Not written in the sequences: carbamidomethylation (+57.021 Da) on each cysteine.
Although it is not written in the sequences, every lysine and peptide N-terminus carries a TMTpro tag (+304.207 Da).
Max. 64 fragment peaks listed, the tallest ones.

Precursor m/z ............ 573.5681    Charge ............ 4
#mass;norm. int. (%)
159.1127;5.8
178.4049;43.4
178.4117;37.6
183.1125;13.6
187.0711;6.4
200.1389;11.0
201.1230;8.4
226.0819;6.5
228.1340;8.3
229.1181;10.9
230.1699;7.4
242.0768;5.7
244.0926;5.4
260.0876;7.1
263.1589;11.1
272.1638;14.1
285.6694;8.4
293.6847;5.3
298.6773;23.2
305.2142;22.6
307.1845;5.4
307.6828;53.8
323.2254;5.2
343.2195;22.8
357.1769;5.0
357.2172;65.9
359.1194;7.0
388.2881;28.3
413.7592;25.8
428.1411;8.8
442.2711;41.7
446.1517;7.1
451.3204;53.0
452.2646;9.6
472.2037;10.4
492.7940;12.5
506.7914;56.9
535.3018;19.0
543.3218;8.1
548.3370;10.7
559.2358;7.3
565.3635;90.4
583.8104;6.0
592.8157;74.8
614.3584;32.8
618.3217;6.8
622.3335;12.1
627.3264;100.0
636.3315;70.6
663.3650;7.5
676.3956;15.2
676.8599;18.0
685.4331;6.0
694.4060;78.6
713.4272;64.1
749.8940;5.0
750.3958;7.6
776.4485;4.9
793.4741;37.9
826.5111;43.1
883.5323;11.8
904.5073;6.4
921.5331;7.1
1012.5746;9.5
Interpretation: HTAVLGEGDSVQVENK - 0.99
Intensity explained: 82%; Source protein: Pirin (PIR, O00625); Observed mass: 2290.243 Da; Cleavage: one end was not made by the enzyme; Order taken from the database: none
Marked peaks: 451.3204 y1 +K | 565.3635 y2 +N | 694.4060 y3 +E | 793.4741 y4 +V | 921.5331 y5 +Q | 442.2711 b1 +H | 543.3218 b2 +T | 272.1638 b2^2+ | 614.3584 b3 +A | 307.6828 b3^2+ | 713.4272 b4 +V | 357.2172 b4^2+ | 826.5111 b5 +L | 413.7592 b5^2+ | 883.5323 b6 +G | 1012.5746 b7 +E | 506.7914 b7^2+ | 535.3018 b8^2+ +G | 592.8157 b9^2+ +D | 636.3315 b10^2+ +S | 749.8940 b12^2+ +VQ | 548.3370 y2-17 | 676.3956 y3-18 | 776.4485 y4-17 | 904.5073 y5-17 | 452.2646 y5-18^2+ | 263.1589 b2-18^2+ | 298.6773 b3-18^2+ | 583.8104 b9-18^2+ | 627.3264 b10-18^2+ | 676.8599 b11-18^2+ | 685.4331 a4 | 187.0711 int GE | 200.1389 int VQ-28 | 201.1230 int VE-28 | 226.0819 int EN-18 | 228.1340 int VQ | 229.1181 int VE | 242.0768 int GDS-18 | 244.0926 int EN | 260.0876 int GDS | 357.1769 int QVE | 359.1194 int GEGD | 305.2142 cleaved tag | 750.3958 b12^2+ isotope

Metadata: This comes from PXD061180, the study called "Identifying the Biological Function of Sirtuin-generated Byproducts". Sample organism: Homo sapiens. Sample conditions: strain: HCT116; material: cell lysate; extract: soluble fraction after 48-58 °C heat gradient; multiplexed treatments: water control, O-acetyl-ADP-ribose, ADP-ribose, nicotinamide, NAD, AMP (1 mM each). The proteins had been digested by trypsin. Instrument = Orbitrap Fusion Lumos; fragmentation = HCD.